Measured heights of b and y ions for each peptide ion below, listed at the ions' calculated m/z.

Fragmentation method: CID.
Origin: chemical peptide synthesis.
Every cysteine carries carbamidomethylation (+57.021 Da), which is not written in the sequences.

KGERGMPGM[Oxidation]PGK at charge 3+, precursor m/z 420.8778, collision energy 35
147.113 2 <y1>
151.097 1 <y3++>
158.087 1 <b3++>
186.124 1 <b2>
204.134 1 <y2>
224.615 1 <y4++>
236.137 1 <b4++>
264.648 1 <b5++>
301.187 17 <y3>
301.652 17 <y6++>
315.166 1 <b3>
330.168 4 <b6++>
367.172 1 <y7++>
378.695 1 <b7++>
395.683 1 <y8++>
407.205 2 <b8++>
448.222 1 <y4>
471.267 1 <b4>
473.733 3 <y9++>
480.723 8 <b9++>
505.244 2 <y5>
528.289 1 <b5>
529.250 1 <b10++>
538.255 6 <y10++>
557.760 15 <b11++>
566.766 100 <y11++>
602.297 10 <y6>
659.329 1 <b6>
733.337 1 <y7>
756.382 1 <b7>
790.359 1 <y8>
813.404 1 <b8>
946.460 1 <y9>
960.439 1 <b9>

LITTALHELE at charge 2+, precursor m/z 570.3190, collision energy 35
227.175 20 <b2>
261.145 2 <y2>
328.223 6 <b3>
356.187 1 <y6++>
375.729 1 <b7++>
390.187 2 <y3>
406.711 1 <y7++>
429.271 1 <b4>
440.250 4 <b8++>
457.235 8 <y8++>
496.792 23 <b9++>
500.308 11 <b5>
513.777 1 <y9++>
527.246 14 <y4>
613.392 6 <b6>
640.330 25 <y5>
711.367 11 <y6>
750.451 6 <b7>
812.415 15 <y7>
879.493 15 <b8>
913.463 100 <y8>
992.578 65 <b9>
1026.547 1 <y9>

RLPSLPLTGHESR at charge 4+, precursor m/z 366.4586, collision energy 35
175.119 1 <y1>
184.126 1 <b3++>
196.100 1 <y3++>
227.642 3 <b4++>
229.445 1 <y6+++>
262.151 2 <y2>
264.630 1 <y4++>
267.140 1 <y7+++>
270.192 6 <b2>
284.184 6 <b5++>
293.141 2 <y5++>
299.491 72 <y8+++>
332.711 2 <b6++>
337.186 1 <y9+++>
343.664 3 <y6++>
366.196 1 <y10+++>
389.253 1 <b7++>
391.194 1 <y3>
398.547 1 <y11+++>
400.206 4 <y7++>
401.228 1 <b11+++>
436.242 9 <y12+++>
439.777 3 <b8++>
448.733 100 <y8++>
454.277 10 <b4>
468.287 1 <b9++>
505.275 1 <y9++>
528.253 1 <y4>
548.791 1 <y10++>
567.361 18 <b5>
585.274 1 <y5>
597.317 1 <y11++>
601.338 1 <b11++>
664.414 1 <b6>
686.322 1 <y6>
777.498 1 <b7>
799.406 1 <y7>